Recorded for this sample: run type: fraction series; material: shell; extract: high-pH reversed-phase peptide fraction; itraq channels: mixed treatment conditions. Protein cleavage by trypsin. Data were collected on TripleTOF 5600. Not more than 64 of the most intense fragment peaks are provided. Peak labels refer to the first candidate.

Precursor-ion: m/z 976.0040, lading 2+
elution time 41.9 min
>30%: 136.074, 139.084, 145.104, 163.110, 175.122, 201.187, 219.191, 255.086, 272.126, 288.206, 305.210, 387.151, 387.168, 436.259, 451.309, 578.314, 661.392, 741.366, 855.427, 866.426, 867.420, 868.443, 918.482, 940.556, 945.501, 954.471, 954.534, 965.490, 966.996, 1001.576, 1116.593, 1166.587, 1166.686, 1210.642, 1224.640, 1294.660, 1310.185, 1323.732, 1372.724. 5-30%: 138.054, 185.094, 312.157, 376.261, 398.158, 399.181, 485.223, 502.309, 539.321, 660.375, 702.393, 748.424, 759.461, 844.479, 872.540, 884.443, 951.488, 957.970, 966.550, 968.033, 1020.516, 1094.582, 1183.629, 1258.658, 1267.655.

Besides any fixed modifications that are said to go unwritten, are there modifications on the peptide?
The answer is no.

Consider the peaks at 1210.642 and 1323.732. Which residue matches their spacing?
It works out to 113.090, which fits leucine or isoleucine (L/I) (residue mass 113.084).

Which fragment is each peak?
175.122 y1, 884.443 y8, 1210.642 y11, 1323.732 y12, 272.126 b2, 387.168 b3, 741.366 b6, 855.427 b7, 954.471 b8, 1166.686 b10, 1267.655 b11, 866.426 y8-H2O, 867.420 y8-NH3, 966.996 precursor-H2O++, 136.074 imm Y

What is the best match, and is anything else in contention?
RDDQILNVLVTYTASSR, probability 99%